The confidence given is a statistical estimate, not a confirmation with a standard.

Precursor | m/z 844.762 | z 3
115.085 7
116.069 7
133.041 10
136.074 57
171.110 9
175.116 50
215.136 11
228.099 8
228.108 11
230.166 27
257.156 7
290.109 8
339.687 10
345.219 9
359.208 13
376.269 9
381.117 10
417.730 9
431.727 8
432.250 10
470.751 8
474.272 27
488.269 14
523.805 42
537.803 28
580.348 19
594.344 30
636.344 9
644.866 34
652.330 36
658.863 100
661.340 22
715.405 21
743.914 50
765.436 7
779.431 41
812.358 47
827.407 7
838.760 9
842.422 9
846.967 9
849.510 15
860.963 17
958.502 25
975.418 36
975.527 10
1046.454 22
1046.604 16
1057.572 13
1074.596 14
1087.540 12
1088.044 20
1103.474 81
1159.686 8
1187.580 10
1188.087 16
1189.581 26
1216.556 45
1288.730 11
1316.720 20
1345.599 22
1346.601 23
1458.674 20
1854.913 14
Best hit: (+229.16)-EYRPSLVLELGAYC(+57.02)GYSAVR, confident
Formula: C111[13C]4H179N28[15N]O33S | Theoretical neutral mass: 2531.3045 Da | Matched intensity: 77% | Backbone bonds with an ion: 15 of 19 | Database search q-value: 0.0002 | Precursor neutral mass: 2531.264 Da | Order not fixed by the main ion series: Y2-R3, P4-S5, G15-Y16, A18-V19
Fragment annotation: immonium C(cam) at 133.041; immonium Y at 136.074; int(LG) at 171.110; y1+ at 175.116; cleaved tag at 230.166; y2-NH3+ at 257.156; b3++ at 339.687; y3+ at 345.219; b1+ at 359.208; int(YC(+57.02)G) at 381.117; b5++ at 431.727; y4+ at 432.250; b6++ at 488.269; b7++ at 537.803; b8++ at 594.344; y6+ at 652.330; b9++ at 658.863; b3-NH3+ at 661.340; b10++ at 715.405; b11++ at 743.914; b12++ at 779.431; y7+ at 812.358; y15-NH3++ at 827.407; p-H2O+++ at 838.760; b13++ at 860.963; b6-NH3+ at 958.502; y8+ at 975.418; b6+ at 975.527; y9+ at 1046.454; a7+ at 1046.604; b7-NH3+ at 1057.572; b7+ at 1074.596; y19++ at 1087.540; y19++ isotope at 1088.044; y10+ at 1103.474; y11+ at 1216.556; a9+ at 1288.730; b9+ at 1316.720; y12+ at 1345.599; y12+ isotope at 1346.601; y13+ at 1458.674; y17+ at 1854.913

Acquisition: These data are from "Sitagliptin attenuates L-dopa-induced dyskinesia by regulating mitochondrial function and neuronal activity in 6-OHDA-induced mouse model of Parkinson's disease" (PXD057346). Taxonomy: Mus musculus. Sample details: run type: fraction series; material: striatum; mixed conditions: vehicle + L-dopa and sitagliptin + L-dopa; fraction: fraction 11. Protease for the digest: trypsin. Fragmentation by HCD; spectra measured on Orbitrap Exploris 240.